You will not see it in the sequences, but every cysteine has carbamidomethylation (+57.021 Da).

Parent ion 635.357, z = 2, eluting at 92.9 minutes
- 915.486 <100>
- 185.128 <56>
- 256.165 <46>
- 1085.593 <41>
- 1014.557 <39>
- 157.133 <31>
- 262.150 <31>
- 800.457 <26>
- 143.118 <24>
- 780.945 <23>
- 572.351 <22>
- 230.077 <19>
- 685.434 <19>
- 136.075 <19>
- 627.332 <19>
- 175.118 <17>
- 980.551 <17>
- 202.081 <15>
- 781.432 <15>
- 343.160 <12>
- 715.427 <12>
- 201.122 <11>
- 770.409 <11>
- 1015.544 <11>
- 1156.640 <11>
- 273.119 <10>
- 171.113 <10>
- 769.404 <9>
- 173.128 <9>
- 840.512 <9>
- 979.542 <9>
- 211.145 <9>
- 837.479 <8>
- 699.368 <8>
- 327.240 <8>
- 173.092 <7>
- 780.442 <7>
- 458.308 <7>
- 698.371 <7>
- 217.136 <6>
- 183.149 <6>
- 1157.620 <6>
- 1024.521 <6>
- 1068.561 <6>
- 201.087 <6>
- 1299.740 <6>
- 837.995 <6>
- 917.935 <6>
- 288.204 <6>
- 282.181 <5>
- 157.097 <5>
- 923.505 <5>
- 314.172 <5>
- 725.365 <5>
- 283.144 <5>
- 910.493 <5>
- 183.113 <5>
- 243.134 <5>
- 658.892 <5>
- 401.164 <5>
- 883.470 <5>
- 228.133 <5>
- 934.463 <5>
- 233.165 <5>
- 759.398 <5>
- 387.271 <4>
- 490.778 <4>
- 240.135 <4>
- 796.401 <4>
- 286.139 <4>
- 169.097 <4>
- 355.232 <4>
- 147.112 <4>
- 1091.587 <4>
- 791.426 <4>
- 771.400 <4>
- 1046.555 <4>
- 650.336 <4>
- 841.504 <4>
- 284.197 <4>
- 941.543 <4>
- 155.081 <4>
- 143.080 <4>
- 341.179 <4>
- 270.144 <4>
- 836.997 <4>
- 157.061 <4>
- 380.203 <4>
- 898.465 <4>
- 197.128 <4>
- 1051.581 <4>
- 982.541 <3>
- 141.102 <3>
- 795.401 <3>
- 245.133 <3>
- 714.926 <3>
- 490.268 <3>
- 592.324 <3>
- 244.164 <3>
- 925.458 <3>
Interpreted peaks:
143.080,int(AA)
143.118,int(AV-CO)
157.133,a2
171.113,int(AV)
175.118,y1
185.128,b2
228.133,int(IN)
256.165,b3
284.197,int(AVL)
286.139,int(AVD)
288.204,y2
327.240,a4
343.160,int(DIN)
355.232,b4
387.271,y3
401.164,int(AVDD)
458.308,y4
572.351,y5
685.434,y6
698.371,b7
800.457,y7
898.465,y8-NH3
915.486,y8
1014.557,y9
1068.561,y10-NH3
1085.593,y10
1156.640,y11
Leading candidate: LAAVDDINAVLR [firm]
PTMs: none
Chemical formula: C55H96N16O18
Explained intensity: 50%
Bond coverage: 11 of 11
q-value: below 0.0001
Precursor neutral mass: 1268.699 Da
Order not fixed by the main ion series: none

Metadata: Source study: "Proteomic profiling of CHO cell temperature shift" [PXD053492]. Source species: Cricetulus griseus. Recorded for this sample: strain: CHO-K1 (monoclonal antibody producing); material: cells; medium: SFM-II; treatment: temperature shift to 31 °C. The peptides result from digestion with trypsin. Instrument = Orbitrap Eclipse; fragmentation = HCD.